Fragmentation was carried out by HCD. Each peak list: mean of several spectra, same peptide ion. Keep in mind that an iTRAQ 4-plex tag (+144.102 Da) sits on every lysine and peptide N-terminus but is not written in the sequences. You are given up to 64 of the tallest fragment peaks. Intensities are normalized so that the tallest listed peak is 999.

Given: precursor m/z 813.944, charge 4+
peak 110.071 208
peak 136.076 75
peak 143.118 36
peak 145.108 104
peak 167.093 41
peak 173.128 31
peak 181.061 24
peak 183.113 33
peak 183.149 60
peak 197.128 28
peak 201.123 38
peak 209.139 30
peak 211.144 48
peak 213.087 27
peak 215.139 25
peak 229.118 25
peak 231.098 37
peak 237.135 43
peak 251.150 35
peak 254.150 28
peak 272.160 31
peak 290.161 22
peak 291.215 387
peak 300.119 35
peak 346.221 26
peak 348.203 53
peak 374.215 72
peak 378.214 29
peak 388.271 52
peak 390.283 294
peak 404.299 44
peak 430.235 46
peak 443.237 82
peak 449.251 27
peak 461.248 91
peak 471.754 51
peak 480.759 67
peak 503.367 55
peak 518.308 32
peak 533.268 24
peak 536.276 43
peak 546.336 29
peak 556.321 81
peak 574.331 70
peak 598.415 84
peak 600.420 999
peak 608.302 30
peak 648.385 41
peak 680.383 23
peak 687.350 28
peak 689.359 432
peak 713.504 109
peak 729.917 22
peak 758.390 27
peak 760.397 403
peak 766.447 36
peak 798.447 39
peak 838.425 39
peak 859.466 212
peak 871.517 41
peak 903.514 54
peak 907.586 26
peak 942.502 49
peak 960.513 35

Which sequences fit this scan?
TGASIDAVTESGLTPLHVASFM(ox)GHLPIVK - secure, 99%

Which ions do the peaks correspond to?
  291.215 y_1+
  390.283 y_2+
  503.367 y_3+
  600.420 y_4+
  713.504 y_5+
  907.586 y_7+
  680.383 y_11++
  729.917 y_12++
  798.447 y_13++
  903.514 y_15++
  374.215 b_3+
  461.248 b_4+
  574.331 b_5+
  689.359 b_6+
  760.397 b_7+
  859.466 b_8+
  960.513 b_9+
  648.385 y_11-CH4SO++
  766.447 y_13-CH4SO++
  871.517 y_15-CH4SO++
  443.237 b_4-H2O+
  556.321 b_5-H2O+
  942.502 b_9-H2O+
  346.221 a_3+
  546.336 a_5+
  173.128 int SI-CO
  183.113 int SI-H2O
  183.149 int PL-CO
  197.128 int LT-H2O
  201.123 int SI
  209.139 int HV-CO
  211.144 int PL
  213.087 int TE-H2O
  215.139 int LT
  229.118 int ID
  231.098 int TE
  237.135 int HV
  251.150 int LH
  254.150 int ASI-H2O
  272.160 int ASI
  348.203 int PLH
  449.251 int TPLH
  518.308 int PLHVA
  110.071 imm H
  145.108 whole tag

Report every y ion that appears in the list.
y1, y2, y3, y4, y5, y7, y11, y12, y13 and y15.

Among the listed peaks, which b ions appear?
b3, b4, b5, b6, b7, b8 and b9.